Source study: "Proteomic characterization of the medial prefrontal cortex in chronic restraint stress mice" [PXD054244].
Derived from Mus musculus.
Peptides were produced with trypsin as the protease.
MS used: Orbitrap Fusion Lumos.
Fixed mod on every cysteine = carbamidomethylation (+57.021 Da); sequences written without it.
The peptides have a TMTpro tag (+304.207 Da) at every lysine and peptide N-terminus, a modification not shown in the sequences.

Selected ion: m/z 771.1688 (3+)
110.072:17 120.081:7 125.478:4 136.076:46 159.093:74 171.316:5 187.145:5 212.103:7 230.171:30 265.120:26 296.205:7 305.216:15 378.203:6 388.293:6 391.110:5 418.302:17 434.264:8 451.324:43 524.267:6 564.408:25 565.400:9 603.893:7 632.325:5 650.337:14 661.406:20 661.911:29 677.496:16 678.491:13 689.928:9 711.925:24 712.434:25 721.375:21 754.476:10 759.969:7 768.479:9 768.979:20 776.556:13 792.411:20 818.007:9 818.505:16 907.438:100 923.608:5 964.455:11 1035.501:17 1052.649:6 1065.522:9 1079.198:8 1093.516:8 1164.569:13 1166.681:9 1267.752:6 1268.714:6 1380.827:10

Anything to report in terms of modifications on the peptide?
No modification to report.

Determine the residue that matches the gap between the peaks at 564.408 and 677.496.
That is a gap of 113.088, so it matches leucine or isoleucine (L/I) (residue mass 113.084).

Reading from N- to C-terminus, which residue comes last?
K, lysine.

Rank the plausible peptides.
LNKLEDTIVLIK (0.99)

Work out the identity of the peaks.
y1 at 451.324; b6++ iso1 at 661.911; y2 at 564.408; b7++ at 711.925; b6++ at 661.406; b1 at 418.302; b9++ iso1 at 818.505; y3 at 677.496; intact tag at 305.216; y4 at 776.556; b9++ at 818.007; b8++ at 768.479; b8-NH3++ at 759.969; b5++ at 603.893

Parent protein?
Protein arginine N-methyltransferase 3 (Prmt3, Q922H1), residues 296 to 307.